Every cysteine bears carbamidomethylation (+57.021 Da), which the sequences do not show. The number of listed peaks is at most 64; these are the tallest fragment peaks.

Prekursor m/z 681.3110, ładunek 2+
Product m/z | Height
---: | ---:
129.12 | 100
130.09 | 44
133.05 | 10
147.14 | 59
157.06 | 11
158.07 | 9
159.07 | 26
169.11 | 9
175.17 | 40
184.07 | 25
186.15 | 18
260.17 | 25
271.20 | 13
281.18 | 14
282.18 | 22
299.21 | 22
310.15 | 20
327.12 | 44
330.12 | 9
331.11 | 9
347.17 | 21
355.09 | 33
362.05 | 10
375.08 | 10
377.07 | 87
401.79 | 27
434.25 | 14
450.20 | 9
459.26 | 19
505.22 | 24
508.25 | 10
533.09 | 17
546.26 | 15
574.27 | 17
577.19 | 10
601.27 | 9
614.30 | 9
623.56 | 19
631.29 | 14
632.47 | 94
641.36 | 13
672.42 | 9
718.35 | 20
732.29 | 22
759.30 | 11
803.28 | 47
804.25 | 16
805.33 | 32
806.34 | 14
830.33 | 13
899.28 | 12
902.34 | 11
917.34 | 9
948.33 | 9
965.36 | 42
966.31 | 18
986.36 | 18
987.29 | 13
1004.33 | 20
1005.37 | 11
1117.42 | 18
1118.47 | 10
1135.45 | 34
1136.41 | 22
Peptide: KGICSSGS(ph)ASSLK
Confidence in the match: 0.45
Alternative assignments: KGICSS(ph)GSASSLK - 0.45
The fragments leave the site open.
Observed mass: 1360.607 Da
Explained peaks under the best match: 129.12 (y1-H2O+) | 147.14 (y1+) | 169.11 (b2-NH3+) | 186.15 (b2+) | 260.17 (y2+) | 271.20 (a3+) | 281.18 (b3-H2O+) | 282.18 (b3-NH3+) | 299.21 (b3+) | 347.17 (y3+) | 434.25 (y4+) | 459.26 (b4+) | 505.22 (y5+) | 546.26 (b5+) | 574.27 (y6-H3PO4+) | 631.29 (y7-H3PO4+) | 632.47 (p-H3PO4++) | 718.35 (y8-H3PO4+) | 759.30 (b8-H3PO4+) | 805.33 (y9-H3PO4+) | 806.34 (y9-H3PO4+ 13C) | 830.33 (b9-H3PO4+) | 917.34 (b10-H3PO4+) | 965.36 (y10-H3PO4+) | 966.31 (y10-H3PO4+ 13C) | 1004.33 (b11-H3PO4+) | 1005.37 (b11-H3PO4+ 13C) | 1117.42 (b12-H3PO4+) | 1118.47 (b12-H3PO4+ 13C) | 1135.45 (y12-H3PO4+) | 1136.41 (y12-H3PO4+ 13C)

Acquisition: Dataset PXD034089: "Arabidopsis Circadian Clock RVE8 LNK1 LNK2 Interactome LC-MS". organism=Arabidopsis thaliana. Conditions of this sample: material: seedlings; medium: half-strength Murashige and Skoog agar with 1% sucrose; setting: 12 h light:12 h dark, 22 °C; treatment: YFP-COR27 bait; genotype: 35S::YFP-COR27; time: ZT9. Acquisition instrument: Orbitrap Fusion Lumos. Fragments were measured at unit resolution, so match them within 0.5 m/z.